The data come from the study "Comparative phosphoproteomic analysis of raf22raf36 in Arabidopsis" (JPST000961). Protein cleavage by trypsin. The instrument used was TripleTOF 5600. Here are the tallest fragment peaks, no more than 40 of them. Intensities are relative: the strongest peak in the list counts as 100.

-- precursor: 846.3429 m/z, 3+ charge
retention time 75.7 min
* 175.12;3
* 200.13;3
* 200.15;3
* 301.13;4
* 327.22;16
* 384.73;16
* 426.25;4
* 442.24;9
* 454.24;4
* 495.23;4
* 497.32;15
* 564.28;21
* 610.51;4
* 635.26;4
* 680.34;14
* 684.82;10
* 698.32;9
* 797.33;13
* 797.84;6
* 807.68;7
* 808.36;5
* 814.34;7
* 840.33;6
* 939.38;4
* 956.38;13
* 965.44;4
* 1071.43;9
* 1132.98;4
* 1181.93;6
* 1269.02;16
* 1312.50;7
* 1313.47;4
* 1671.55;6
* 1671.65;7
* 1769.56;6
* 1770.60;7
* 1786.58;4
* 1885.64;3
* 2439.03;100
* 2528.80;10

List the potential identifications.
RAPEEDEEDS(+79.97)GDEDDDRPPKR
Confidence in the match: 0.99

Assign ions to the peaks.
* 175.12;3 y1
* 200.13;3 ?
* 200.15;3 a2
* 301.13;4 ?
* 327.22;16 y5^2+
* 384.73;16 y6^2+
* 426.25;4 a4
* 442.24;9 y7^2+
* 454.24;4 b4
* 495.23;4 ?
* 497.32;15 y4
* 564.28;21 y9^2+
* 610.51;4 ?
* 635.26;4 ?
* 680.34;14 ?
* 684.82;10 y12-H3PO4^2+
* 698.32;9 b6
* 797.33;13 ?
* 797.84;6 ?
* 807.68;7 ?
* 808.36;5 ?
* 814.34;7 ?
* 840.33;6 prec-H2O^3+
* 939.38;4 b8-NH3
* 956.38;13 b8
* 965.44;4 ?
* 1071.43;9 b9
* 1132.98;4 b20-H3PO4^2+
* 1181.93;6 b20^2+
* 1269.02;16 ?
* 1312.50;7 b12-H3PO4
* 1313.47;4 ?
* 1671.55;6 ?
* 1671.65;7 ?
* 1769.56;6 b15
* 1770.60;7 ?
* 1786.58;4 b16-H3PO4
* 1885.64;3 ?
* 2439.03;100 ?
* 2528.80;10 ?

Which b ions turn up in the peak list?
b4, b6, b8, b9, b15 and b20.